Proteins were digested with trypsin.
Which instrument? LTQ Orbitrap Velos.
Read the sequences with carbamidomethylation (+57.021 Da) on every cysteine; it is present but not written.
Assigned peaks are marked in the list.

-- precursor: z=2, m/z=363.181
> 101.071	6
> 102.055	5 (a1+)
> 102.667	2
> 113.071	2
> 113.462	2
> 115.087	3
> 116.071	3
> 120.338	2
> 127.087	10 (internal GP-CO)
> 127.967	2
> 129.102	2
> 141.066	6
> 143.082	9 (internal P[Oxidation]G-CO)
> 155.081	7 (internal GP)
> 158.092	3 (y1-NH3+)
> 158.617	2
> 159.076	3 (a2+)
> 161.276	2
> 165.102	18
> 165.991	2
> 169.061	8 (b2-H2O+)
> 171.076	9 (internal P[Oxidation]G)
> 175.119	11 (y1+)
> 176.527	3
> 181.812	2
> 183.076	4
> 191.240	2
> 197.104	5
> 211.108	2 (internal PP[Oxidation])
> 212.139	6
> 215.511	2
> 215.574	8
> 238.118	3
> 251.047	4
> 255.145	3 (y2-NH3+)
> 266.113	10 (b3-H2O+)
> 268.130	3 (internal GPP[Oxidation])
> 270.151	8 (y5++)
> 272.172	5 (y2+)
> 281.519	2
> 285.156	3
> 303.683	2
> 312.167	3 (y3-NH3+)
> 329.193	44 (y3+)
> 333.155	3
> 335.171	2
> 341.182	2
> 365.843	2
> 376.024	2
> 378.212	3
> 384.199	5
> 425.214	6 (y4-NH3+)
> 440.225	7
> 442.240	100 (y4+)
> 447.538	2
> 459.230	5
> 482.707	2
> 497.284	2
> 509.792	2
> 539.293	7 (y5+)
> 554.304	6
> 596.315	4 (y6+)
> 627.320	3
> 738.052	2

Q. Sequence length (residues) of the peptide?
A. Residue count: 7.

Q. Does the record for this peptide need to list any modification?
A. Yes, oxidation on P4.

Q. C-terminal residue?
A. R, arginine.

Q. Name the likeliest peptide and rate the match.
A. EGPP[Oxidation]GPR
Match probability: 0.90

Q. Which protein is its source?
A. Collagen alpha-5(IV) chain (COL4A5, P29400, Homo sapiens), residues 68 to 74; it is shared, with other genes numbering 4.

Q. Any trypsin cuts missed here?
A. Count: 0.